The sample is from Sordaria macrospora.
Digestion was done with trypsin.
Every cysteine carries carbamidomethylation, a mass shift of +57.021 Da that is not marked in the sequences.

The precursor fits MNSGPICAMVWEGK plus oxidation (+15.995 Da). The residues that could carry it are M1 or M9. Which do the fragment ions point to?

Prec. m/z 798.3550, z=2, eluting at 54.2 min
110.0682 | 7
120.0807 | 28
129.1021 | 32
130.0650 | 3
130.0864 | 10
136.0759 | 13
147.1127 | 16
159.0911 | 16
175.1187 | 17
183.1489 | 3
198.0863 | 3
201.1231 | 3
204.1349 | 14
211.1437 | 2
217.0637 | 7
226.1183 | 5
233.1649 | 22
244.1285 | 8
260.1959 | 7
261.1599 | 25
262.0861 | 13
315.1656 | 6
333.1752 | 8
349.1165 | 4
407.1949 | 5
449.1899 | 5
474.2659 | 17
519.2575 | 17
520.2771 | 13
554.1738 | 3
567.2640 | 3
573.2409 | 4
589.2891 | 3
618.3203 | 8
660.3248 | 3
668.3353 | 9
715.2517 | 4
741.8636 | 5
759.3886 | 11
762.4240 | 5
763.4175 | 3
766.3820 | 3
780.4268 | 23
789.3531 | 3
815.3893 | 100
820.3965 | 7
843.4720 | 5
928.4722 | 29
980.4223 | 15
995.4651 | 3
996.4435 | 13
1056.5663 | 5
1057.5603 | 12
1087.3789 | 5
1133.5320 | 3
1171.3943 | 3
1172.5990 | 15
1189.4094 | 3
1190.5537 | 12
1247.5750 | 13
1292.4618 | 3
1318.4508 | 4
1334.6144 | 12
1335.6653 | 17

Checked against b_2 at 262.0861, y_8 at 980.4223 and y_11 at 1247.5750: M1 fits, no fit for M9. The site of modification is M1; the peptide is M[Oxidation]NSGPICAMVWEGK.

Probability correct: 99%
Fragment matches:
| m/z | ion |
|---|---|
| 147.1127 | y_1 |
| 204.1349 | y_2 |
| 333.1752 | y_3 |
| 519.2575 | y_4 |
| 618.3203 | y_5 |
| 820.3965 | y_7 |
| 980.4223 | y_8 |
| 1190.5537 | y_10 |
| 1247.5750 | y_11 |
| 1334.6144 | y_12 |
| 262.0861 | b_2 |
| 349.1165 | b_3 |
| 129.1021 | y_1-H2O |
| 130.0864 | y_1-NH3 |
| 315.1656 | y_3-H2O |
| 198.0863 | b_2-CH4SO |
| 789.3531 | p-H2O 2+ |
| 159.0911 | imm W |